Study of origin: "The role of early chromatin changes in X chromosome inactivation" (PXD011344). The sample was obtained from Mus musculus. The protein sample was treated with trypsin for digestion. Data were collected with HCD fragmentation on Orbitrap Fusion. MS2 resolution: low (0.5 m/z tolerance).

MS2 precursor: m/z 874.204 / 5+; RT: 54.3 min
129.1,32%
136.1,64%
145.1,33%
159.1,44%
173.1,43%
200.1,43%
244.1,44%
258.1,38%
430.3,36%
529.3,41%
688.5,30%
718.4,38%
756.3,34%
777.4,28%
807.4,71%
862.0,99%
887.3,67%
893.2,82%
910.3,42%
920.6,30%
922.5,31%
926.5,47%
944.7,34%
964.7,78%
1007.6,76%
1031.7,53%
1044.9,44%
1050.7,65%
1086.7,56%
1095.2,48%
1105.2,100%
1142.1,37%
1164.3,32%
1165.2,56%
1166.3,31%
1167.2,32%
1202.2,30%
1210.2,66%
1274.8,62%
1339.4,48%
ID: TAAWVLNNGQYEEDVEETEQNQDEAKHAEKYEQEITK (confidence 99%)
Modifications: none
Formula: C186H280N50O72
Bond coverage: 14 of 36
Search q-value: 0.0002
From protein: RAS protein activator like 2 (Rasal2, E9PW37)
Location: 1106-1142
Species: Mus musculus
Precursor neutral mass: 4365.984 Da
Residues whose order the peaks leave open: T1-A2, L6-N7, N8-Q10, D14-V15, T18-E19, Q20-K26, H27-K37
Annotation:
* 129.1 = y_1-H2O
* 136.1 = imm(Y)
* 145.1 = a_2
* 159.1 = imm(W)
* 173.1 = b_2
* 244.1 = b_3
* 430.3 = b_4
* 529.3 = b_5
* 688.5 = y_11 2+
* 756.3 = b_7
* 807.4 = y_20 3+
* 893.2 = y_22 3+
* 920.6 = y_23-NH3 3+ or y_23-H2O 3+
* 964.7 = y_24 3+
* 1007.6 = y_25 3+
* 1050.7 = y_26 3+
* 1095.2 = y_18 2+
* 1105.2 = y_27 3+
* 1210.2 = y_20 2+
* 1274.8 = y_21 2+
* 1339.4 = y_22 2+